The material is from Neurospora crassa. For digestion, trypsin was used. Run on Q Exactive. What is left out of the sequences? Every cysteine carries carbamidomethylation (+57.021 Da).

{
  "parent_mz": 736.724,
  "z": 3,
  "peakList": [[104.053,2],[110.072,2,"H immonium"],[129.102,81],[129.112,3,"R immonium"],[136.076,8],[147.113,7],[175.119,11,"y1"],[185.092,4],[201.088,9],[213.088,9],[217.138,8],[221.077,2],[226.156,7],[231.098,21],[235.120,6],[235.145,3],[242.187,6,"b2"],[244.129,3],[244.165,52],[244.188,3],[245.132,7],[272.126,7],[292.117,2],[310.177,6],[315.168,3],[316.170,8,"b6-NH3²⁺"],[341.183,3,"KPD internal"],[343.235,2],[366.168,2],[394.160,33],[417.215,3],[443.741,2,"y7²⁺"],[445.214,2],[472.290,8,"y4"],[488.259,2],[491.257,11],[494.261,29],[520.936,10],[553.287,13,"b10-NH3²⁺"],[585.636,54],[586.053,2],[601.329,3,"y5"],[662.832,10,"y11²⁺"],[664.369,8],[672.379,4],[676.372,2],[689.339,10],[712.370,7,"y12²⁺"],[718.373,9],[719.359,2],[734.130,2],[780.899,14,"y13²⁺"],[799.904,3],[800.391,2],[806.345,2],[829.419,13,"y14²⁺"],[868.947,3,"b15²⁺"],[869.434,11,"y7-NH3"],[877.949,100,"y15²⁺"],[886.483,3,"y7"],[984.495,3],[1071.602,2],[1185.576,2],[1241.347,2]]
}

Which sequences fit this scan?
LKPDPPHVHTAEREEPLSR, 0.99

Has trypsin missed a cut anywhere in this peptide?
1: after R13.